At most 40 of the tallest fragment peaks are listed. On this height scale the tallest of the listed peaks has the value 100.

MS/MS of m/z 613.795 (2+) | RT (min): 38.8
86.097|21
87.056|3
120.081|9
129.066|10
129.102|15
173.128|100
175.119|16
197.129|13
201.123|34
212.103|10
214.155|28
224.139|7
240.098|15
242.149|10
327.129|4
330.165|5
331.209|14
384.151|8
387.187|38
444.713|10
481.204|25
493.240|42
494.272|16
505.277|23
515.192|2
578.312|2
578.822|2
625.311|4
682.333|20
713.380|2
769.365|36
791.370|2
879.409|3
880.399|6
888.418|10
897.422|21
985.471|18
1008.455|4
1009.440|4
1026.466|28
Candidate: SIEQSGMYGVR
P(correct): 0.99
Modifications: none | Calculated monoisotopic mass: 1225.5761 Da | Explained intensity: 52% | Protein's organism: Mus musculus | Order taken from the database: S1-I2, G9-V10
What each peak is: 86.10 [immonium L/I]; 173.13 [a2]; 175.12 [y1]; 201.12 [b2]; 330.17 [b3]; 331.21 [y3]; 494.27 [y4]; 625.31 [y5]; 682.33 [y6]; 769.37 [y7]; 879.41 [y8-H2O]; 880.40 [y8-NH3]; 897.42 [y8]; 1008.46 [y9-H2O]; 1009.44 [y9-NH3]; 1026.47 [y9]

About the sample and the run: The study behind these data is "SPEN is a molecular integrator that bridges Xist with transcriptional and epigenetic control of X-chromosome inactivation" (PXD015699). organism=Mus musculus. The sample: material: nuclear extract; extract: GFP-trap immunoprecipitate. Digestion: trypsin. The instrument was Q Exactive HF-X, and the fragmentation method was HCD.